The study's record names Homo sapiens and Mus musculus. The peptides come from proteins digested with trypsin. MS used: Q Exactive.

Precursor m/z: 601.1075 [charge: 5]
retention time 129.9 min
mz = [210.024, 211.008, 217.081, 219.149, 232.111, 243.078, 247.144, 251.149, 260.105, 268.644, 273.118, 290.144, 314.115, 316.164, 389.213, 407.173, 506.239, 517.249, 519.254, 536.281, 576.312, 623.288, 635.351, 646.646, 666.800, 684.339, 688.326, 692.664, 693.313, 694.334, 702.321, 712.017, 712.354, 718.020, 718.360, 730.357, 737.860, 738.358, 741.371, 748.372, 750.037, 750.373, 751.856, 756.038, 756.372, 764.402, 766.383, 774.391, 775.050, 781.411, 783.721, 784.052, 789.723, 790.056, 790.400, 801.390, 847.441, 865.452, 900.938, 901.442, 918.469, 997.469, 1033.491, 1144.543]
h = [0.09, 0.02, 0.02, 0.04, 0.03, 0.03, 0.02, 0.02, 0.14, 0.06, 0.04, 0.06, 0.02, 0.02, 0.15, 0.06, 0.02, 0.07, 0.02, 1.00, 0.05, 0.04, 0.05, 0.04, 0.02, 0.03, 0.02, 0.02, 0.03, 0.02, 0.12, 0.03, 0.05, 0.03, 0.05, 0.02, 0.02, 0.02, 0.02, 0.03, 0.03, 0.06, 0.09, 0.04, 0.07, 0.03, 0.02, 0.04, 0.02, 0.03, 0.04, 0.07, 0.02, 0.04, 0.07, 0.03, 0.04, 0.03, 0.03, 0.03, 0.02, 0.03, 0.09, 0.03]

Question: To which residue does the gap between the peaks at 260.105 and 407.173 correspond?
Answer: Observed 147.068, residue mass 147.068, matched to phenylalanine (F).

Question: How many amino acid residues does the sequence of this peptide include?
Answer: 26 residues.

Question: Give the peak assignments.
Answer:
y_2 290.144
y_3 389.213
y_4 536.281
y_4(2+) 268.644
y_5 635.351
y_21(3+) 790.056
b_2 260.105
b_3 407.173
b_4 506.239
b_6 781.411
b_7 918.469
b_8 1033.491
b_8(2+) 517.249
b_10(2+) 623.288
b_11(2+) 666.800
b_12(2+) 702.321
b_13(2+) 751.856
b_14(2+) 801.390
b_16(2+) 900.938
b_17(3+) 646.646
b_18(3+) 684.339
b_19(3+) 718.020
b_20(3+) 756.038
b_21(3+) 789.723
y_2-17 273.118
y_4-17 519.254
b_7-17 901.442
b_12-18(2+) 693.313
a_2 232.111
internal FV-28 219.149
internal FV 247.144
internal HL 251.149
b_19(3+)+i 718.360
b_20(3+)+i 756.372

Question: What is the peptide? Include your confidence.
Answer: VC(+57.02)FVKFHDPDSAVVAQHLTNTVFVDR - almost certain, 99%

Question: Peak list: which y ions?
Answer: y2, y3, y4, y5 and y21.